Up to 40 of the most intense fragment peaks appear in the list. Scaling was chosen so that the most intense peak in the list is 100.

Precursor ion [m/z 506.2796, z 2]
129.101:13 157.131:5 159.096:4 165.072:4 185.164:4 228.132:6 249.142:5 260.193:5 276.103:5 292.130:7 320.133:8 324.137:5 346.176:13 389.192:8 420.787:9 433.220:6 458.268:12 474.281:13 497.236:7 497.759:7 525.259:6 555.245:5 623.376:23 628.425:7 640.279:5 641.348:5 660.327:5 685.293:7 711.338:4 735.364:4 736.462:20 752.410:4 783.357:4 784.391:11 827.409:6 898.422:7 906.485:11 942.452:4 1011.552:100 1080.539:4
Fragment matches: 260.193: y2; 623.376: y5; 736.462: y6; 276.103: b2; 389.192: b3; 129.101: y1-H2O; 474.281: precursor-CH4SO++; 497.759: precursor-NH3++; 1011.552: precursor
Rank 1: M[Oxidation]QLSLYIK
Certainty: 90%
Also possible: none found
Calculated monoisotopic mass: 1010.5471 Da; Error: -2.4 ppm; Cleavages seen: 3 of 7; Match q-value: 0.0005; Precursor neutral mass: 1010.545 Da; Residues the ladder does not order: M1-Q2, S4-Y6, I7-K8

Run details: Cleaved with trypsin.